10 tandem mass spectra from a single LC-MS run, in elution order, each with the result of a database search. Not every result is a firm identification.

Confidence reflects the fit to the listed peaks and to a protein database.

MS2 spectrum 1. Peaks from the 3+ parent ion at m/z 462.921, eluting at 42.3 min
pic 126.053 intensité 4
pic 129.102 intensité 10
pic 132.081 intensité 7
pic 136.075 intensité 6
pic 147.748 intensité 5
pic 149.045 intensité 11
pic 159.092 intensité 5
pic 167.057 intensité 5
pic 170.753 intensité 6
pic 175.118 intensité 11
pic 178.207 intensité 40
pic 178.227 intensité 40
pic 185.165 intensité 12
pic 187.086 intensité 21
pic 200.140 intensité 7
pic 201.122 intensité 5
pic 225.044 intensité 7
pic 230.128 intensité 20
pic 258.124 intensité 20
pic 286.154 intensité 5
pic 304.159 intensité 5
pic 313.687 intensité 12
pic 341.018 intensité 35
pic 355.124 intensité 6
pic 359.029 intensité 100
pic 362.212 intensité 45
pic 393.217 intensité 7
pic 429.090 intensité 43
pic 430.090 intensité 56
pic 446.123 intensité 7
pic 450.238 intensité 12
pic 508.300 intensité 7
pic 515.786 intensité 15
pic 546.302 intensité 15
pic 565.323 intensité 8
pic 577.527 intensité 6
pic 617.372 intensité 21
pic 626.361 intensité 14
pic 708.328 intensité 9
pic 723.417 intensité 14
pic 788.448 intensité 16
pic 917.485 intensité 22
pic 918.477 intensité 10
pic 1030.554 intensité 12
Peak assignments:
| m/z | ion |
|---|---|
| 175.118 | y1 +R |
| 304.159 | y2 +E |
| 546.302 | y3 +K[GG] |
| 788.448 | y4 +K[GG] |
| 917.485 | y5 +E |
| 1030.554 | y6 +L |
| 515.786 | y6++ |
| 565.323 | y7++ +V |
| 258.124 | b2 +AW |
| 286.154 | y2-H2O |
| 450.238 | y5-H2O++ |
| 230.128 | a2 |
| 159.092 | immonium W |
Peptide call: AWVLEK[GG]K[GG]ER
Certainty: highly likely, 90%
Could also be: -
Organism: Homo sapiens; Stretches of unproven order: A1-W2

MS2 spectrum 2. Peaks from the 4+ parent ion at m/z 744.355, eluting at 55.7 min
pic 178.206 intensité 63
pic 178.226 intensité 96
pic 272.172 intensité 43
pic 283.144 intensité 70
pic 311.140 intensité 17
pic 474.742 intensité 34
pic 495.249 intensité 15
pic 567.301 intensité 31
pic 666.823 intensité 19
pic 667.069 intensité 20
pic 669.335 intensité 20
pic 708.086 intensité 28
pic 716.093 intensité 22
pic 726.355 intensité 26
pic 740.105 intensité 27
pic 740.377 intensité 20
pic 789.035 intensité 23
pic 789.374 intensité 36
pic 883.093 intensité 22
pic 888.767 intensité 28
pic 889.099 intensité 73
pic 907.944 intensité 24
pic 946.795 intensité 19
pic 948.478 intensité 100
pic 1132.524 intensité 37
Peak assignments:
| m/z | ion |
|---|---|
| 495.249 | y4 |
| 948.478 | y9 |
| 474.742 | y9++ |
| 567.301 | y11++ +GK |
| 907.944 | y18++ |
| 789.035 | y23+++ |
| 888.767 | y25+++ +GK[GG] |
| 666.823 | y25++++ |
| 311.140 | b2 +FY |
| 283.144 | a2 |
| 740.105 | precursor-NH3++++ |
| 667.069 | y25++++ M+1 |
| 789.374 | y23+++ M+1 |
| 889.099 | y25+++ M+1 |
Peptide call: FYGK[GG]NSSYVHGGLDSN[Deamidated]GKPADAVYGQK
Certainty: about even, 60%
Could also be: something unlisted (about even, 40%)

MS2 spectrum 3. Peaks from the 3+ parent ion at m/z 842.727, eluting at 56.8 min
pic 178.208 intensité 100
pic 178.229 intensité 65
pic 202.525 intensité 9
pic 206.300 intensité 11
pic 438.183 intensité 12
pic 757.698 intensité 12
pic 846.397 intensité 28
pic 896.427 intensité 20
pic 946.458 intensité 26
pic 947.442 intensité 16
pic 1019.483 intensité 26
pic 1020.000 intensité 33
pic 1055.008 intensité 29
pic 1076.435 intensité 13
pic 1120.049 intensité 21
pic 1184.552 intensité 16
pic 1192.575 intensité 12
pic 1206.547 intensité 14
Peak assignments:
| m/z | ion |
|---|---|
| 846.397 | y7 |
| 947.442 | y8 +T |
| 896.427 | y14++ |
| 1019.483 | y16++ +FV |
| 1055.008 | y17++ +A |
Peptide call: ASEEAFVK[GG]ESKEETPGTEWEK with an M+1 precursor
Certainty: about even, 55%
Could also be: ASEEAFVKESK[GG]EETPGTEWEK with an M+1 precursor (less likely, 35%)
Organism: Homo sapiens

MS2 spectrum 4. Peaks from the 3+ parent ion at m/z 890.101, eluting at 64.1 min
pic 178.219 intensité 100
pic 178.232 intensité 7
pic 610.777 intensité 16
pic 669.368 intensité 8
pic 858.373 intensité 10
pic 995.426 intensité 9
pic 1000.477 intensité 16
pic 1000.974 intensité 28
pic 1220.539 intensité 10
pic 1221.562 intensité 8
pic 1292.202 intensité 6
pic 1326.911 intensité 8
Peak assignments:
| m/z | ion |
|---|---|
| 858.373 | y7 |
| 995.426 | y8 +H |
| 1220.539 | y10 +PQ |
| 610.777 | y10++ |
| 1000.477 | y17++ |
| 669.368 | b5 |
| 1000.974 | y17++ M+1 |
Peptide call: SPLEK[GG]PHN[Deamidated]GLLFPQHGDYQYGR
Certainty: about even, 60%
Could also be: something unlisted (about even, 40%)

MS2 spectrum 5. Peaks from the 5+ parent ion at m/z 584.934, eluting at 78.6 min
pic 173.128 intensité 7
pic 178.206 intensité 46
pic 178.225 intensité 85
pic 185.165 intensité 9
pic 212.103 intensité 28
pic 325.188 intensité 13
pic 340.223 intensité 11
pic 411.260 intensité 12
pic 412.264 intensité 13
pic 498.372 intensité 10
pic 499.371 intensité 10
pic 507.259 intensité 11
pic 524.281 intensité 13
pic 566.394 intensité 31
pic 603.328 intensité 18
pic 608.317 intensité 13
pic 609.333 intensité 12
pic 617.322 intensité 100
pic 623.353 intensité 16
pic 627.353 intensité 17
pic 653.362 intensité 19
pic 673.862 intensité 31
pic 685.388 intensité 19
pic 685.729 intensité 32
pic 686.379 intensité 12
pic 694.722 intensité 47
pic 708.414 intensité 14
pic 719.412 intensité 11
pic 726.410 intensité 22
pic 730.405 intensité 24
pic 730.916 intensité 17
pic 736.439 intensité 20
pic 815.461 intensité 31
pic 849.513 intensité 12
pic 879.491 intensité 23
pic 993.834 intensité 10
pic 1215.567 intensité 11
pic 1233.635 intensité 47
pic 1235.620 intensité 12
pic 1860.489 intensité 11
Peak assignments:
| m/z | ion |
|---|---|
| 730.916 | y13++ |
| 1233.635 | b10 |
| 617.322 | b10++ |
| 673.862 | b11++ +L |
| 730.405 | b12++ +L |
| 608.317 | b10-H2O++ |
Peptide call: LC[Carbamidomethyl]ARLPDFFLLLLFRGC[Carbamidomethyl]LIGAVNLK with an M+1 precursor
Certainty: about even, 50%
Could also be: something unlisted (about even, 50%)

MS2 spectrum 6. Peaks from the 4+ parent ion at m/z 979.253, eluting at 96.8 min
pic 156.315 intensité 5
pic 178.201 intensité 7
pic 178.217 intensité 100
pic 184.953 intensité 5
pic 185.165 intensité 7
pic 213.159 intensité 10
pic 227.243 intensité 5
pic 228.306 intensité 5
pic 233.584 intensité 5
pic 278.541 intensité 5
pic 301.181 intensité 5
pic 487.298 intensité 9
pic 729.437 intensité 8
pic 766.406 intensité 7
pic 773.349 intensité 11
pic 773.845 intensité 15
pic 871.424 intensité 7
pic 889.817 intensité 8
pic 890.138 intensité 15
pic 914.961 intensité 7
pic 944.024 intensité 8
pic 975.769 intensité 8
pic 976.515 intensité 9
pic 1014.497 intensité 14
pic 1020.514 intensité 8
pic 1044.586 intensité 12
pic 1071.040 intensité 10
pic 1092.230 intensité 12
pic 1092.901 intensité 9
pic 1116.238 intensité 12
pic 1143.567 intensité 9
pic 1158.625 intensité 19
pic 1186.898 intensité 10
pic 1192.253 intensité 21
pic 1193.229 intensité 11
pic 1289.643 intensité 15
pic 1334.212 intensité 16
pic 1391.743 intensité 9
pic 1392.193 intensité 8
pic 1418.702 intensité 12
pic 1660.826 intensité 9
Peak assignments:
| m/z | ion |
|---|---|
| 487.298 | y4 |
| 729.437 | y5 +K[GG] |
| 1044.586 | y8 +SDL |
| 1158.625 | y9 +N |
| 1289.643 | y10 +M |
| 1418.702 | y11 +E |
| 766.406 | y12++ +L |
| 1660.826 | y13 +E |
| 213.159 | b2 +IV |
| 871.424 | b16++ |
| 914.961 | b17++ +S |
| 1014.497 | b19++ +QA |
| 1071.040 | b20++ +L |
| 185.165 | a2 |
Peptide call: IVKPN[Deamidated]GEKPDEFESGISQALLELEMNSDLK[GG]AQLR
Certainty: highly likely, 90%
Could also be: -
Organism: Homo sapiens; Stretches of unproven order: I1-V2, K3-I16, Q18-A19, S27-L29, A31-R34

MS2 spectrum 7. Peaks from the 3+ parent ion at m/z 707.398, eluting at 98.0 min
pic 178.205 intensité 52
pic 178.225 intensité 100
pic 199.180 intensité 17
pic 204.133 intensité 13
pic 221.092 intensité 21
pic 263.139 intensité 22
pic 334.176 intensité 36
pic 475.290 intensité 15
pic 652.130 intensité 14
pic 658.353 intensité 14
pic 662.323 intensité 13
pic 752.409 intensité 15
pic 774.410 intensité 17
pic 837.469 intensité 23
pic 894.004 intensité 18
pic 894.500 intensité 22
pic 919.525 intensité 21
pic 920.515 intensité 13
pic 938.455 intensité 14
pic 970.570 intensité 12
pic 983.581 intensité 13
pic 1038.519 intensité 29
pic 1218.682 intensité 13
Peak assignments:
| m/z | ion |
|---|---|
| 204.133 | y2 +GK |
| 475.290 | y5 +SAI |
| 919.525 | y9 |
| 1218.682 | y11 +GK[GG] |
| 752.409 | y14++ +N[Deamidated]GI |
| 837.469 | y16++ +GL |
| 894.004 | y17++ +I |
| 221.092 | b2 +YG |
| 334.176 | b3 +L |
| 894.500 | y17++ M+1 |
Peptide call: YGLIGLN[Deamidated]GIGK[GG]SMLLSAIGK
Certainty: highly likely, 85%
Could also be: something unlisted (less likely, 15%)
Organism: Homo sapiens; Stretches of unproven order: Y1-G2, G5-L6, N7-I9, G10-K11, S12-L15, S16-I18, G19-K20

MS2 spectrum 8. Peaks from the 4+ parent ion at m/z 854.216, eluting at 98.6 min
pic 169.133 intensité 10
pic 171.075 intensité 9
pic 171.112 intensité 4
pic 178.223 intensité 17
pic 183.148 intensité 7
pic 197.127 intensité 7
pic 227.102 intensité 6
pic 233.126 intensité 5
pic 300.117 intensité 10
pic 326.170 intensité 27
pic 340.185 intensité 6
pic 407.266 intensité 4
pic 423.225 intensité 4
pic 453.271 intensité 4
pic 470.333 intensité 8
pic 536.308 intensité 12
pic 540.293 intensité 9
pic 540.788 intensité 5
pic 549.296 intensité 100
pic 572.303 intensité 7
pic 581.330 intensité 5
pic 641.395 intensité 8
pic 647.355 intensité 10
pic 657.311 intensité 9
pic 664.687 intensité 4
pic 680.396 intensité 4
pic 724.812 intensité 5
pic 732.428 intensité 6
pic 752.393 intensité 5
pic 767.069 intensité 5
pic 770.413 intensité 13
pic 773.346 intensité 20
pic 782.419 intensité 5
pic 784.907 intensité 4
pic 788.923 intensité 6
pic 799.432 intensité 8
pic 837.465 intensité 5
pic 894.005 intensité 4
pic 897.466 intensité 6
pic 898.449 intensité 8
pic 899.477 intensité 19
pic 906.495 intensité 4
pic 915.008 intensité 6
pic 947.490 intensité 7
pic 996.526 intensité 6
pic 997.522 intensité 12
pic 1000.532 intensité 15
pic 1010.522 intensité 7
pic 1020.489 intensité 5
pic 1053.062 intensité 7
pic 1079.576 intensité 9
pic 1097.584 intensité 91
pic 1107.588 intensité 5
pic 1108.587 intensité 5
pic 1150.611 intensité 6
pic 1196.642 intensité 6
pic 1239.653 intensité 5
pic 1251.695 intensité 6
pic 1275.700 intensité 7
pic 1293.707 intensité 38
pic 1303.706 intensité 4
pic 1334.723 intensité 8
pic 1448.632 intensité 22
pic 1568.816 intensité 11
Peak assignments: no ion series assigned
Peptide call: no confident match

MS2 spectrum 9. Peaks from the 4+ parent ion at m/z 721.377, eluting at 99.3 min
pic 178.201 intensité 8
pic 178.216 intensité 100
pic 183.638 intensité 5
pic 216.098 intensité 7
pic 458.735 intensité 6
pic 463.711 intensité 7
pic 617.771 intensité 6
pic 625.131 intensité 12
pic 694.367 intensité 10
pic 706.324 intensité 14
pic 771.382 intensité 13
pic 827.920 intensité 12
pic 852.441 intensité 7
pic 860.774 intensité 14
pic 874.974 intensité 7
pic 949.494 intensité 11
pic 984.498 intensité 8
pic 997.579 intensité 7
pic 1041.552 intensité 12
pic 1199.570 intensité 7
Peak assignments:
| m/z | ion |
|---|---|
| 1199.570 | y10 |
| 771.382 | y13++ +IQT |
| 827.920 | y14++ +L |
| 984.498 | y16++ +AK[GG] |
| 694.367 | y17+++ +L |
| 216.098 | b2 +NT |
| 706.324 | y12-NH3++ |
Peptide call: NTELETLLAK[GG]LIQTC[Carbamidomethyl]QHVEVNASR with an M+1 precursor
Certainty: highly likely, 90%
Could also be: -
Organism: Homo sapiens; Stretches of unproven order: N1-T2, E3-L7, A9-K10, I12-T14, C15-R24

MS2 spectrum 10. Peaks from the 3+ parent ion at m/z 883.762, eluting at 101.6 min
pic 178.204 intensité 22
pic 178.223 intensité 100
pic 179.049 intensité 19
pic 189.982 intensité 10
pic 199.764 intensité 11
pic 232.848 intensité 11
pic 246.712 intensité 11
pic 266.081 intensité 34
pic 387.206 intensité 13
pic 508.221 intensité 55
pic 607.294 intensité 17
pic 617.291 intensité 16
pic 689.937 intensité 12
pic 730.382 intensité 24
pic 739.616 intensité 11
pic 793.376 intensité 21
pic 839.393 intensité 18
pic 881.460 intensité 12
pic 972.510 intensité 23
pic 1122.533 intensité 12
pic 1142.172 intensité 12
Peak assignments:
| m/z | ion |
|---|---|
| 179.049 | y1 +C[Carbamidomethyl] |
| 266.081 | y2 +S |
| 508.221 | y3 +K[GG] |
| 607.294 | y4 +V |
| 793.376 | y5 +W |
| 1122.533 | y8 +ESL |
| 839.393 | y13++ |
| 387.206 | b3 +LLC[Carbamidomethyl] |
| 617.291 | b5 +ET |
| 730.382 | b6 +L |
| 972.510 | b8 +LE |
Peptide call: LLC[Carbamidomethyl]ETLLEPGC[Carbamidomethyl]QLESLWVK[GG]SC[Carbamidomethyl]
Certainty: almost certain, 99%
Could also be: -
Organism: Homo sapiens; Stretches of unproven order: L1-C3, E4-T5, L7-E8, P9-L13, E14-L16

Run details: The sample comes from Homo sapiens. Sample conditions: strain: HEK293T; material: cells; genotype: mysterin wild type overexpression; extract: K-ε-GG ubiquitin remnant peptide enrichment. The protease here was trypsin. Acquisition: HCD on Orbitrap Fusion Lumos.